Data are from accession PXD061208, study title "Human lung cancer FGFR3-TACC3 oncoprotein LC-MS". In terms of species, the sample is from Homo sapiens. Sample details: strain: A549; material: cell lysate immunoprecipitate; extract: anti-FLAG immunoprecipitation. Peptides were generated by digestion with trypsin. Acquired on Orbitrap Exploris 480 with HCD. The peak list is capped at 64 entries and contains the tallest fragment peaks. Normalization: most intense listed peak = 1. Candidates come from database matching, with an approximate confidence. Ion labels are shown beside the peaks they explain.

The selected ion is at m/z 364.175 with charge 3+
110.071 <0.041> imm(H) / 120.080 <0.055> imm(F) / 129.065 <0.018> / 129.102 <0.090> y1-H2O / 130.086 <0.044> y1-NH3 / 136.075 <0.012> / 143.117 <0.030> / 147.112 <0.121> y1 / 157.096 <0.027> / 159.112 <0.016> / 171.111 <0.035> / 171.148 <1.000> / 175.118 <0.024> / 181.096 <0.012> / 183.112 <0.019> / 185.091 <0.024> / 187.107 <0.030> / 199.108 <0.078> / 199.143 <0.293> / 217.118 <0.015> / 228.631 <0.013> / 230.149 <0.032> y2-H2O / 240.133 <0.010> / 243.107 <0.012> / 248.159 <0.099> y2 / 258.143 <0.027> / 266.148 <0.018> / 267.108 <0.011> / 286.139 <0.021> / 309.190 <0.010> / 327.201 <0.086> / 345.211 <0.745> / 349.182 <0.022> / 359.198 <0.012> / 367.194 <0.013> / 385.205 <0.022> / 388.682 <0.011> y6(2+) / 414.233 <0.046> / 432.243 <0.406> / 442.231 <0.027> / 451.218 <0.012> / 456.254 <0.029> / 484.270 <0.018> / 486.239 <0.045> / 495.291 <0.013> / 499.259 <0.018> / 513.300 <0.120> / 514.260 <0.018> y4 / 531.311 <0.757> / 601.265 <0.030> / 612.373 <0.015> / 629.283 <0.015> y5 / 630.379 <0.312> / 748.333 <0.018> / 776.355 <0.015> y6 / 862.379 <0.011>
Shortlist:
1) SQVFDHETK: 85%
Mods: none
Calculated monoisotopic mass: 1089.5091 Da
Explained intensity: 11%
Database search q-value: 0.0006
Likely co-fragmented peptide: VGANFDHSSR (3+, m/z 363.84): b2 157.096, y1 175.118, y3 349.182, y4 486.239, y5 601.265, y6 748.333, y7 862.379